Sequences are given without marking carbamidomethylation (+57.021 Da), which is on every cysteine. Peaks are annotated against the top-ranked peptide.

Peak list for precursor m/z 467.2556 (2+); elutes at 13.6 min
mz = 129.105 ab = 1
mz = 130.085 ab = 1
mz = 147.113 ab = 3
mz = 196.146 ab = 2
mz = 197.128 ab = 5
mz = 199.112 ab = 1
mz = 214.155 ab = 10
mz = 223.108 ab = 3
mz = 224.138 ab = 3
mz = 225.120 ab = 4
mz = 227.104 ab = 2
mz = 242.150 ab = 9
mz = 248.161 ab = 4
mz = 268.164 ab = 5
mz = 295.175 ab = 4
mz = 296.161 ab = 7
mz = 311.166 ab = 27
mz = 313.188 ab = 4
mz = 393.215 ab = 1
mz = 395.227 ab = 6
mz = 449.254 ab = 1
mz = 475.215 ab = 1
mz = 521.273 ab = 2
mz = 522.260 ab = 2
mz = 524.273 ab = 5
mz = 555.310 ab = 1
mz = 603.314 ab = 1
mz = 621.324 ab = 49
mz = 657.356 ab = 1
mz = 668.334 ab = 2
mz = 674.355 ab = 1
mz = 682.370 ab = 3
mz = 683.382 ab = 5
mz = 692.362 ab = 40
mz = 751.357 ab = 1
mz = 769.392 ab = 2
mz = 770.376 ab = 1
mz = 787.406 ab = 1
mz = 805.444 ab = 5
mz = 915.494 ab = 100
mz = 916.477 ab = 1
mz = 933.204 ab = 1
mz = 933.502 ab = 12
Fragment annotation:
147.11	y1
248.16	y2
395.23	y3
524.27	y4
621.32	y5
311.17	y5(2+)
692.36	y6
805.44	y7
242.15	b2
313.19	b3
787.41	b7
130.09	y1-NH3
603.31	y5-H2O
674.36	y6-H2O
224.14	b2-H2O
225.12	b2-NH3
295.18	b3-H2O
296.16	b3-NH3
393.22	b4-NH3
521.27	b5-H2O
522.26	b5-NH3
668.33	b6-H2O
769.39	b7-H2O
770.38	b7-NH3
214.16	a2
933.50	parent
227.10	int(PE)
Rank 1: QLAPEFTK
Confidence in the match: 99%
Formula: C43H68N10O13
Calculated mass: 932.4967 Da
Share of listed intensity explained: 61%
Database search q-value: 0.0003

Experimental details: Sample conditions: organism: Schwanniomyces etchellsii; strain: CECT 11406; material: yeast cells. Digestion enzyme: trypsin. Instrument for these spectra: TripleTOF 6600+.